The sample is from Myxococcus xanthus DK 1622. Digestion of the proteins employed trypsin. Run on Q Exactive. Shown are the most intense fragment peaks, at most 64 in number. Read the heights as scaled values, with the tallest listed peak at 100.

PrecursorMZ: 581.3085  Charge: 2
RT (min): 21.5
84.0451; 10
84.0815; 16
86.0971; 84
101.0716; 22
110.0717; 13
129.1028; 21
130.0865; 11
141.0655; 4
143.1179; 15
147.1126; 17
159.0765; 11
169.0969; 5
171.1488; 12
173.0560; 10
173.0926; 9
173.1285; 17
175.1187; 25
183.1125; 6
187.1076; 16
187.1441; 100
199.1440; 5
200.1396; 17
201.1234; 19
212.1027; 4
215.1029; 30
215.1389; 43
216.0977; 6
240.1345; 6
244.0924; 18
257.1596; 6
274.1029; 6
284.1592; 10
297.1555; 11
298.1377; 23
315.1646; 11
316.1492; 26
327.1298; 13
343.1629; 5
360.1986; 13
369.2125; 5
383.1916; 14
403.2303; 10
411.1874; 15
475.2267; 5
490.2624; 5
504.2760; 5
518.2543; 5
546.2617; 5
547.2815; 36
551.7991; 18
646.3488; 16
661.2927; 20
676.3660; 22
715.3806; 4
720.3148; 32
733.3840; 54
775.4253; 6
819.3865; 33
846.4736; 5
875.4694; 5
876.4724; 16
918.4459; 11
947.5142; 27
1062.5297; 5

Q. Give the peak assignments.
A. [(84.0451, "Q-17 immonium"), (84.0815, "K-17 immonium"), (86.0971, "L/I immonium"), (101.0716, "Q immonium"), (129.1028, "y(1)-18"), (130.0865, "y(1)-17"), (147.1126, "y(1)"), (187.1076, "a(2)"), (215.1029, "b(2)"), (257.1596, "y(2)-18"), (298.1377, "b(3)-18"), (315.1646, "y(6)-17(2+)"), (316.1492, "b(3)"), (403.2303, "y(3)"), (490.2624, "y(4)"), (547.2815, "y(5)"), (646.3488, "y(6)"), (715.3806, "y(7)-18"), (733.3840, "y(7)"), (846.4736, "y(8)"), (947.5142, "y(9)"), (1062.5297, "y(10)")]

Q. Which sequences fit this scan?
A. VDTLSVGSQQK
How sure: very high, 99%
Could also be: n/a
Likely interfering peptide: TLATVTATGQAK (2+, m/z 581.33): b(2) 215.1389, y(5) 504.2760, y(7) 676.3660, y(8) 775.4253, y(9) 876.4724